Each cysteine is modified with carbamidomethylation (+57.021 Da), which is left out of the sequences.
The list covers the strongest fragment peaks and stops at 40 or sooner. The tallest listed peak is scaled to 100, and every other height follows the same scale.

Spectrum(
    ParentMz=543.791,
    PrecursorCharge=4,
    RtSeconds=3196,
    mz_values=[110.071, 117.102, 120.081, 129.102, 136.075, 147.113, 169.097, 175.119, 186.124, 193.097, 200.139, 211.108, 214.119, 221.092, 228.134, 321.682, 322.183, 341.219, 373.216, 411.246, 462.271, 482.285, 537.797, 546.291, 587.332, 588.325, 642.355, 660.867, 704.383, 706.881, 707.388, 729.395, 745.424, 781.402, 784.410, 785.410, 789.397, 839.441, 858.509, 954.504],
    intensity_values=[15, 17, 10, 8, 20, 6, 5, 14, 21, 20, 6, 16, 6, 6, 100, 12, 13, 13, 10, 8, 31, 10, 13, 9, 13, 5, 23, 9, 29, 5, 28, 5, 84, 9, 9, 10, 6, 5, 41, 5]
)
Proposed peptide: GQLRLEQEH[Oxidation]LLEDIAHVR
How sure: very low, 35%
Ions assigned:
ion	m/z
immonium H	110.07
y1	175.12
y3	411.25
y4	482.29
b13++	789.40
y7	839.44
b8	954.50

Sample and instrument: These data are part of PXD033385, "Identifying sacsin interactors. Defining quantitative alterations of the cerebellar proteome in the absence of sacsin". Species listed for the study: Homo sapiens and Mus musculus. Sample details: strain: C57BL/6; material: cerebellum; genotype: Sacs knockout; extract: whole tissue lysate (8 M urea); method: Orbitrap Exploris 480. Proteolysis: trypsin. Fragment ions were generated by HCD.